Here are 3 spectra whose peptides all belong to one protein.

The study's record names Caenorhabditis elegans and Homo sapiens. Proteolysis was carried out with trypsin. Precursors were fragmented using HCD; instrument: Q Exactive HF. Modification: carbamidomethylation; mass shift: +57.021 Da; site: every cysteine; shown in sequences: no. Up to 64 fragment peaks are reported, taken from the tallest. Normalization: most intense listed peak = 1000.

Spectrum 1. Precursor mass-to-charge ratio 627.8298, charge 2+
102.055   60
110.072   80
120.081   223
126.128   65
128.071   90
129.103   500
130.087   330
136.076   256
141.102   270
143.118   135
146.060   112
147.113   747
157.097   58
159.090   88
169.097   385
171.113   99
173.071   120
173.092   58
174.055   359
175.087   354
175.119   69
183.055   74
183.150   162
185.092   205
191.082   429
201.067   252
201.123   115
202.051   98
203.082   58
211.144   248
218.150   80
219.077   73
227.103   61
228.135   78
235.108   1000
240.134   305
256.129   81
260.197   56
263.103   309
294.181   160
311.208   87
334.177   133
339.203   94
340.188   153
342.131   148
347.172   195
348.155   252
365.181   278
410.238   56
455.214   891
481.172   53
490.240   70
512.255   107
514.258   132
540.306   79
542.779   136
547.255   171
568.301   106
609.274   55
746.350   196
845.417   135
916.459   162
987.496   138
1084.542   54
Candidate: VAPAAVAQGPMDK
Posterior probability: 0.99
Other contenders: none in contention
Assigned peaks:
129.103,y1-H2O
130.087,y1-NH3
143.118,a2
147.113,y1
171.113,b2
240.134,internal APA
311.208,a4
339.203,b4
410.238,b5
490.240,y4
542.779,y11++
547.255,y5
746.350,y7
845.417,y8
916.459,y9
987.496,y10
1084.542,y11

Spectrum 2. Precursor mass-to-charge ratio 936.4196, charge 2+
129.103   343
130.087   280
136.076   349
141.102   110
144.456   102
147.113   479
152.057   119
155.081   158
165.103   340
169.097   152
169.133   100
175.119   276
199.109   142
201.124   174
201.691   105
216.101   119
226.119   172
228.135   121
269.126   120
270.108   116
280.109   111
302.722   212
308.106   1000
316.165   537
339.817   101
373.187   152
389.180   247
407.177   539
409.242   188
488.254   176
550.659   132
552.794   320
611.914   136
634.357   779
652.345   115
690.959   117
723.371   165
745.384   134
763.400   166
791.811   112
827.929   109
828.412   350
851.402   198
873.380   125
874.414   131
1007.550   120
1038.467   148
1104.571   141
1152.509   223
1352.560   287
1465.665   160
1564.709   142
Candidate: FCVLAENCDEPQYVK
Posterior probability: 0.99
Other contenders: none in contention
Assigned peaks:
129.103,y1-H2O
130.087,y1-NH3
136.076,imm Y
147.113,y1
226.119,internal PQ
280.109,a2
308.106,b2
389.180,internal PQY
407.177,b3
409.242,y3
488.254,internal PQYV
634.357,y5
745.384,y6-H2O
763.400,y6
1038.467,y8
1152.509,y9
1352.560,y11
1465.665,y12
1564.709,y13

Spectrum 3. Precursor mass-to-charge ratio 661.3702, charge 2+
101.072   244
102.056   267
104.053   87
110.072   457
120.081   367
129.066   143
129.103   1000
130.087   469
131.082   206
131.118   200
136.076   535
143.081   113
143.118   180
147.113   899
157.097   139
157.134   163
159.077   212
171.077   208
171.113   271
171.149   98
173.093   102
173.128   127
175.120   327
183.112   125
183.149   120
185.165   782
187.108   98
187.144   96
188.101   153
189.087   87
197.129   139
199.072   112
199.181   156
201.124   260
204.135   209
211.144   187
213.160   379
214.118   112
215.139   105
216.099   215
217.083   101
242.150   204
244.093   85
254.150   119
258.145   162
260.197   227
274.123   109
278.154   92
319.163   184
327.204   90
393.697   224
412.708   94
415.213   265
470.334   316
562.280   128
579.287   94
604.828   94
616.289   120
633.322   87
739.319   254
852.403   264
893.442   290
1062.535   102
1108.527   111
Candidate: LCAEHQIPLIK
Posterior probability: 0.99
Other contenders: none in contention
Assigned peaks:
101.072,imm Q
102.056,imm E
110.072,imm H
129.103,y1-H2O
130.087,y1-NH3
147.113,y1
260.197,y2
274.123,b2
470.334,y4
604.828,y10++
739.319,b6
852.403,b7
1062.535,b9

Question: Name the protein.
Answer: Small ribosomal subunit protein eS12 (rps-12, P49196, Caenorhabditis elegans).

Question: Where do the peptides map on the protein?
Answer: VAPAAVAQGPMDK (10-22), FCVLAENCDEPQYVK (57-71), LCAEHQIPLIK (76-86).

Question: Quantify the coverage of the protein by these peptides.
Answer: The peptides include 39 of the 140 residues of the protein (28%).